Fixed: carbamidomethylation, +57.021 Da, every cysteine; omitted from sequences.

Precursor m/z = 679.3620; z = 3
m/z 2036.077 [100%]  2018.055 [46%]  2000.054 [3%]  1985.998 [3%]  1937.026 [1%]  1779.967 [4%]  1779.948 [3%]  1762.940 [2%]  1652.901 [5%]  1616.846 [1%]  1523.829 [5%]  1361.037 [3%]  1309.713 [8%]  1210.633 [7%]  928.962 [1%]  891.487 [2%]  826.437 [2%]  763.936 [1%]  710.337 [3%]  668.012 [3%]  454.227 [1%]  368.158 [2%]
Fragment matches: 1210.633: y11+, 1309.713: y12+, 1523.829: y13+, 1779.967: y15+, 826.437: b6+, 1762.940: y15-NH3+, 368.158: b3-NH3+, 710.337: b5-NH3+, 2036.077: parent+
Sequences that fit:
1. QQQQK[hydroxyisobutyryl]VQELAHELATAK 40%
Neutral mass: 2035.064 Da

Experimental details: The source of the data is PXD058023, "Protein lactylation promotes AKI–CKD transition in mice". Sample source (organism): Mus musculus. Sample details: material: kidney. The protease here was trypsin. Measured on timsTOF Pro. Processing: isotope clusters collapsed and converted to charge 1; other peaks left as measured.